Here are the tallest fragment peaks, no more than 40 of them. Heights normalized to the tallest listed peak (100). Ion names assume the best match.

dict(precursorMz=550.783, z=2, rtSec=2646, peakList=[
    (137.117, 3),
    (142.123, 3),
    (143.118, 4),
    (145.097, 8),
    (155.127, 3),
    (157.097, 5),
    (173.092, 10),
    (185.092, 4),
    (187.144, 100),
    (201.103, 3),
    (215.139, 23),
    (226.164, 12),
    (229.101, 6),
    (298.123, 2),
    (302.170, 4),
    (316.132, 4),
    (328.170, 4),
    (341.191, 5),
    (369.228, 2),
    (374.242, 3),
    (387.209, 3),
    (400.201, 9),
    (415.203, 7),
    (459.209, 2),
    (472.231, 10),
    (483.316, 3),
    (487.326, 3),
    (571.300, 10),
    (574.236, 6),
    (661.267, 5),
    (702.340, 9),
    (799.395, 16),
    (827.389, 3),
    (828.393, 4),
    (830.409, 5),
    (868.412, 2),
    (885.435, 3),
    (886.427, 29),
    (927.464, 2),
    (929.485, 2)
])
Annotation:
mz,ion
155.127,y1
226.164,y2
341.191,y3
472.231,y4
571.300,y5
702.340,y6
799.395,y7
400.201,y7++
886.427,y8
215.139,b2
302.170,b3
137.117,y1-H2O
868.412,y8-H2O
187.144,a2
157.097,SP-CO internal
185.092,SP internal
229.101,PM internal
298.123,SPM-H2O internal
316.132,SPM internal
328.170,PMV internal
415.203,SPMV internal
459.209,PMVM internal
574.236,PMVMD internal
Hits:
1. TISPMVMDAK[+8.0142] [99%]
PTMs: a heavy SILAC label on K10
Matched intensity: 81%
Taxon: Homo sapiens
Residues whose order the peaks leave open: T1-I2

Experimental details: The sample was taken from Homo sapiens. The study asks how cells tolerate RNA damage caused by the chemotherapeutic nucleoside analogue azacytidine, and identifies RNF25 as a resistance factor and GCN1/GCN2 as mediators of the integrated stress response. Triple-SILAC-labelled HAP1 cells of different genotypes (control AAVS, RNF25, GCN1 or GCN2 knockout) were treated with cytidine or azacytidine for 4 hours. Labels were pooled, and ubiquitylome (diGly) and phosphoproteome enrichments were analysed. The sample: strain: HAP1; material: cells; dose: 5 µM; time: 4 hours; extract: diGly (ubiquitin remnant) peptide enrichment. Proteins were cut into peptides with trypsin. Precursors were fragmented using HCD; instrument: Q Exactive Plus.